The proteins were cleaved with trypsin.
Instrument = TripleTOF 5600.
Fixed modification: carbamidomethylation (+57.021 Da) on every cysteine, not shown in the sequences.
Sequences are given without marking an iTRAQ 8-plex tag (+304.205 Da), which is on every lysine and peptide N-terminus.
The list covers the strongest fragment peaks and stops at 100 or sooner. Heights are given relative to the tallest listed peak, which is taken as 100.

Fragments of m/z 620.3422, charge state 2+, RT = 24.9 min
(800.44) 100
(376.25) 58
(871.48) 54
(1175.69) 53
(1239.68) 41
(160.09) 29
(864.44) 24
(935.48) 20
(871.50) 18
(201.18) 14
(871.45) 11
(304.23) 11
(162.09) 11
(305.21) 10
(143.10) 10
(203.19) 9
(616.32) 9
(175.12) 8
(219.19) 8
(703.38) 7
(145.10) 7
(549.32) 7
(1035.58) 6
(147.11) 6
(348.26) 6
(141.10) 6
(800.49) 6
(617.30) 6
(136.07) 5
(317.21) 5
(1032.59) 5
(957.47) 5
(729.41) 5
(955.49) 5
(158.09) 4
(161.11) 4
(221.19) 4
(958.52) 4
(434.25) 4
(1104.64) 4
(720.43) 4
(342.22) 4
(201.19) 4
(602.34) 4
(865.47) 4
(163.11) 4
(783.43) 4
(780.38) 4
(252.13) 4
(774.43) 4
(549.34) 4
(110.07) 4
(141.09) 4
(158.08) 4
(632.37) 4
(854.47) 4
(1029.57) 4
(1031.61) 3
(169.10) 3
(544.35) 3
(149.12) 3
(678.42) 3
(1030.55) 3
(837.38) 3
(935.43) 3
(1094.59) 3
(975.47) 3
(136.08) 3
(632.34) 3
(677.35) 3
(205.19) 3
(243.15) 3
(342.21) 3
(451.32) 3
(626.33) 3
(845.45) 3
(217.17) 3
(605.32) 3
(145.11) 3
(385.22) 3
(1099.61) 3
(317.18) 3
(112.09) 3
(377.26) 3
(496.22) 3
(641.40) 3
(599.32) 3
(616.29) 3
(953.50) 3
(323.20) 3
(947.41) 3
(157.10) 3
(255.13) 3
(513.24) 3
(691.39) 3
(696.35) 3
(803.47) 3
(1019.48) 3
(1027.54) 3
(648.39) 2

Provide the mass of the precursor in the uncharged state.
1238.670 Da; that is (m/z − 1.00728) times 2.

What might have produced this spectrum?
- APAM[+15.9949]FNIR (highly likely, 95%)

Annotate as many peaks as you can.
175.12 [y1]; 549.32 [y4]; 696.35 [y5]; 864.44 [y7]; 376.25 [b1]; 158.09 [y1-NH3]; 385.22 [y3-NH3]; 800.44 [y7-CH4SO]; 348.26 [a1]; 1239.68 [p]; 112.09 [R-NH3 immonium]; 305.21 [whole tag]

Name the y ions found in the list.
y1, y4, y5 and y7.

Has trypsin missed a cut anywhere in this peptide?
None were missed.

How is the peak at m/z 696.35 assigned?
At m/z 696.35 the ion is y5, which denotes the last 5 residues (MFNIR), charge 1+.